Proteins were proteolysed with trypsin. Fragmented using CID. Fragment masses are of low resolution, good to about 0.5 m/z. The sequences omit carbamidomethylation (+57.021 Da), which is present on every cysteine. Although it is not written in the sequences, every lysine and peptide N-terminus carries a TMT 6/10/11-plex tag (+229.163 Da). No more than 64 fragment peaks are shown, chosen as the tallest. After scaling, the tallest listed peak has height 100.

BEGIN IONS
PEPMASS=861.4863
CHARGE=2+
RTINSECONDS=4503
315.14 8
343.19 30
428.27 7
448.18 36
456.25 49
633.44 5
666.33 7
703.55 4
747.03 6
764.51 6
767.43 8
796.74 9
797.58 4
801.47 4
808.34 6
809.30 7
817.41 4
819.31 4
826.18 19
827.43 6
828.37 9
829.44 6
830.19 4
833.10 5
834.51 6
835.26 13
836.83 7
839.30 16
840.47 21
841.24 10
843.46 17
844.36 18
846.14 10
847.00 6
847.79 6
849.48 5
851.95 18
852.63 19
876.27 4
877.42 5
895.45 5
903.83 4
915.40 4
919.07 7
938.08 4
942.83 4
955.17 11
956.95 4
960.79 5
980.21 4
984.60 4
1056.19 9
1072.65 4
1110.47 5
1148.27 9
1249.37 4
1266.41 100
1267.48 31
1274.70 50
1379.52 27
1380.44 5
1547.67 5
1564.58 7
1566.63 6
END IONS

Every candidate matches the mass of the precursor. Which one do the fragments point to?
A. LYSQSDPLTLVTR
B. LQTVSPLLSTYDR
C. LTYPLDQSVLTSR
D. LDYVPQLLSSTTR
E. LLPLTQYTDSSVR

E. b and y ions matched: 4 for A, 3 for B, 4 for C, 4 for D and 14 for E.

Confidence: 99%
Explained peaks: 448.18 y4 | 955.17 y8 | 1056.19 y9 | 1266.41 y11 | 1379.52 y12 | 343.19 b1 | 456.25 b2 | 666.33 b4 | 767.43 b5 | 895.45 b6 | 1274.70 b9 | 1547.67 b12 | 809.30 y7-H2O | 877.42 b6-H2O | 315.14 a1 | 428.27 a2 | 852.63 prec-H2O++ | 1267.48 y11 M+1 | 1380.44 y12 M+1